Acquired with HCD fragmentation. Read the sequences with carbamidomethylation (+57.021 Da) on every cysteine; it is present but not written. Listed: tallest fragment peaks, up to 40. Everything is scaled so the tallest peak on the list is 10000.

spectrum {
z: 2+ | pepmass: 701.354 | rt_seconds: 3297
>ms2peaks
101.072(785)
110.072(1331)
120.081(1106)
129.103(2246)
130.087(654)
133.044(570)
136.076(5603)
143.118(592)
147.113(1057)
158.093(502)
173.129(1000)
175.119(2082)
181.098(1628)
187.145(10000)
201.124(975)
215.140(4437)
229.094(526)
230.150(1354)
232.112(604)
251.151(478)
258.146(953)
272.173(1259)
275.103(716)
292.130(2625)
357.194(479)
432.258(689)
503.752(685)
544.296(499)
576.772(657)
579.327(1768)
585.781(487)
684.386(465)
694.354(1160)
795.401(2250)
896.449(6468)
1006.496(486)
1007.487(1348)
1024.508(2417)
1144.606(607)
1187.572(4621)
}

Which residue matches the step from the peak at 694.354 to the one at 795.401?
A difference of 101.047 is observed; it matches threonine (T), residue mass 101.048.

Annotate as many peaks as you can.
y1 = 175.119; y4 = 432.258; y5 = 579.327; y6 = 694.354; y7 = 795.401; y8 = 896.449; y9 = 1024.508; y10 = 1187.572; b2 = 215.140; y1-NH3 = 158.093; y9-H2O = 1006.496; y9-NH3 = 1007.487; y9-H2O²⁺ = 503.752; y10-NH3²⁺ = 585.781; a2 = 187.145; internal SGI = 258.146; internal YQ = 292.130; immonium Q = 101.072; immonium F = 120.081; immonium Y = 136.076

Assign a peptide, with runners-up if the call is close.
1) TIYQTTDFSGIR - firm, 99%

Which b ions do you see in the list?
b2.

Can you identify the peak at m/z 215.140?
The ion b2 accounts for m/z 215.140: the first 2 residues (TI), charge 1+.

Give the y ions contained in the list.
y1, y4, y5, y6, y7, y8, y9 and y10.